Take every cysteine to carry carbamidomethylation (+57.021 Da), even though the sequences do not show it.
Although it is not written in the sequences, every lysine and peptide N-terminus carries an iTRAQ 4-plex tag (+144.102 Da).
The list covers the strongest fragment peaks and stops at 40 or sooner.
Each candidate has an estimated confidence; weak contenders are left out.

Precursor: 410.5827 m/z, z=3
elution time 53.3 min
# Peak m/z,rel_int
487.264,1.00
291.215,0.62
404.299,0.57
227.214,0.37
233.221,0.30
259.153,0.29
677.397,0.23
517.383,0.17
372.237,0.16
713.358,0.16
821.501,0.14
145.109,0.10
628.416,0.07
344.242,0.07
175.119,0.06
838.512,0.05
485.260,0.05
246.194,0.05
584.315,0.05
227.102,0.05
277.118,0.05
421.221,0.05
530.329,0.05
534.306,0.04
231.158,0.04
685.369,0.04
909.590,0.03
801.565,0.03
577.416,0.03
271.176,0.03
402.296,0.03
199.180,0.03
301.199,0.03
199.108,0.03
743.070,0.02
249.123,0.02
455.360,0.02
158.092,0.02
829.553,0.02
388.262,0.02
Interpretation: NIDPELLK, probability 0.99
Formula: C50[13C]6H96N12[15N]2O16
Share of listed intensity explained: 66%
Bond coverage: 7 of 7
Peak labels:
* 291.22 = y1
* 404.30 = y2
* 517.38 = y3
* 259.15 = b1
* 372.24 = b2
* 487.26 = b3
* 584.32 = b4
* 713.36 = b5
* 628.42 = y4-H2O
* 231.16 = a1
* 344.24 = a2
* 199.11 = PE-CO internal
* 227.10 = PE internal
* 145.11 = tag ion

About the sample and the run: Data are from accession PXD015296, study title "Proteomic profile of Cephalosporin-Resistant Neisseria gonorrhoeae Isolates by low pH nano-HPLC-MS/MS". Derived from Neisseria gonorrhoeae. Cells grown 20 h on GC agar, lysed in urea/SDS with sonication, reduced, alkylated, acetone-precipitated, trypsin-digested, iTRAQ 4plex labelled and pooled; high-pH RP fractionation into 12 fractions; nano-LC C18 on Q Exactive. Experimental condition: material: cells; medium: GC agar; time: 20 h growth; extract: whole-cell lysate, tryptic peptides; itraq channels: reference strain ATCC 49226 (114) and three cephalosporin-resistant clinical isolates (115, 116, 117). The proteins were cleaved with trypsin. Which instrument? Q Exactive.